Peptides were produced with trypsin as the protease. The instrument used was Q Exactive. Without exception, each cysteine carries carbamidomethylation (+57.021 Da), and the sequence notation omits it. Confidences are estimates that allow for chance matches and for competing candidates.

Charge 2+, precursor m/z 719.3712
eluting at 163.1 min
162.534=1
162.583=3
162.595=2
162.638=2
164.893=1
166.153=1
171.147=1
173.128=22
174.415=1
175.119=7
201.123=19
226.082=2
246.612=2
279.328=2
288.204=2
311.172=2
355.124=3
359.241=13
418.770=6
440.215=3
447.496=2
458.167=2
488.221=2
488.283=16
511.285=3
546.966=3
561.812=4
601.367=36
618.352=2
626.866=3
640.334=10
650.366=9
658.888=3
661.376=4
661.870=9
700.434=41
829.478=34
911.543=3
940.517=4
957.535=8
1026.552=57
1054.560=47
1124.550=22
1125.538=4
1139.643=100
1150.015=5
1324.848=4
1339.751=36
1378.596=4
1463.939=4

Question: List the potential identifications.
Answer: SLIS(+79.97)QEVLEALR
Probability correct: 99%
Competing matches: none

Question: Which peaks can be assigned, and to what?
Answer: y1 +R (175.119), y2 +L (288.204), y3 +A (359.241), y4 +E (488.283), y5 +L (601.367), y6 +V (700.434), y7 +E (829.478), y8 +Q (957.535), b2 +SL (201.123), y8-17 (940.517), y9-98 (1026.552), y10-98 (1139.643), y11-98^2 (626.866), b5-98 (511.285), b6-98 (640.334), a2 (173.128)

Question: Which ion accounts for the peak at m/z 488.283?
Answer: mz=488.283; ion=y4; description=the last 4 residues (EALR), charge 1+

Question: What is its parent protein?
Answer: Relaxin-3 (LOC113042042, A0A6P6J820, Carassius auratus), residues 109 to 120; it is shared, with other genes numbering 1.

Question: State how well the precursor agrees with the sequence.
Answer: Taking 719.3711 as the calculated m/z, the error equals +0.2 ppm.

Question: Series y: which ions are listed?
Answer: y1, y2, y3, y4, y5, y6, y7 and y8.